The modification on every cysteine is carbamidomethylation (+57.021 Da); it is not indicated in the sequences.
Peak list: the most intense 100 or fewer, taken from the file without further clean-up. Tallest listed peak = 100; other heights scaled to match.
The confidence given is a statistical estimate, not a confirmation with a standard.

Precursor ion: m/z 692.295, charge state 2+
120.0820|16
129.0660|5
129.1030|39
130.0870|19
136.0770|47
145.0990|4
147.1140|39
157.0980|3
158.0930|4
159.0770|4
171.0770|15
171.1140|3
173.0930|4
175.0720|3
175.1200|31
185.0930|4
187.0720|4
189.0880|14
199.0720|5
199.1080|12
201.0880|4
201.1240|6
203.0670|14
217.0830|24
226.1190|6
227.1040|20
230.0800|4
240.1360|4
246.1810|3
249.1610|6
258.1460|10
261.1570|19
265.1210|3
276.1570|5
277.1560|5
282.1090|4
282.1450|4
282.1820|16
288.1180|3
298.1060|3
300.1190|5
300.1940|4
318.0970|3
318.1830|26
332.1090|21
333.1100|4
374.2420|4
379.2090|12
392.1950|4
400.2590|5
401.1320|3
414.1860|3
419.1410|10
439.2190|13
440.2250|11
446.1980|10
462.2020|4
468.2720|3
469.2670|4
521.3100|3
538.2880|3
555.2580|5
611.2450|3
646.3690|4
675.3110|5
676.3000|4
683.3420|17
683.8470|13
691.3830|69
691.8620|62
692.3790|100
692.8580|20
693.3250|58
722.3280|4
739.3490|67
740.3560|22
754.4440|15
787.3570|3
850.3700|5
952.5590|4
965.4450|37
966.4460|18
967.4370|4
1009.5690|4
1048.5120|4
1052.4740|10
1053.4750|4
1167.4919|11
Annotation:
ion	m/z
y6+	739.3490
imm Y	136.0770
y1-H2O+	129.1030
y1+	147.1140
y8+	965.4450
b2+	217.0830
y6+ isotope	740.3560
b3+	332.1090
int PE	227.1040
y1-NH3+	130.0870
y8+ isotope	966.4460
a2+	189.0880
int DS	203.0670
int PE-CO	199.1080
y10+	1167.4919
b4+	419.1410
y9+	1052.4740
int DSP	300.1190
y4+	555.2580
b2-H2O+	199.0720
y7-H2O+	850.3700
y9+ isotope	1053.4750
int PSNY	462.2020
y6-NH3+	722.3280
int DSP-H2O	282.1090
b3+ isotope	333.1100
int SP	185.0930
int SP-CO	157.0980
int DS-CO	175.0720
b4-H2O+	401.1320
Best match: TDDSPEPSNYMK (confidence 0.99)
PTMs: none
Formula: C57H86N14O24S
Calculated monoisotopic mass: 1382.5660 Da
Share of listed intensity explained: 41%
Backbone bonds with an ion: 6 of 11
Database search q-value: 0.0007
Measured neutral mass: 1382.575 Da
Residues the ladder does not order: T1-D2, P5-E6, P7-S8, N9-M11

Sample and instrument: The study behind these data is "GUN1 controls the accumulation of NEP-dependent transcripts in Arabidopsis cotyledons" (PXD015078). The sample originates from Arabidopsis thaliana. The protease used was trypsin. Instrument of acquisition: Q Exactive.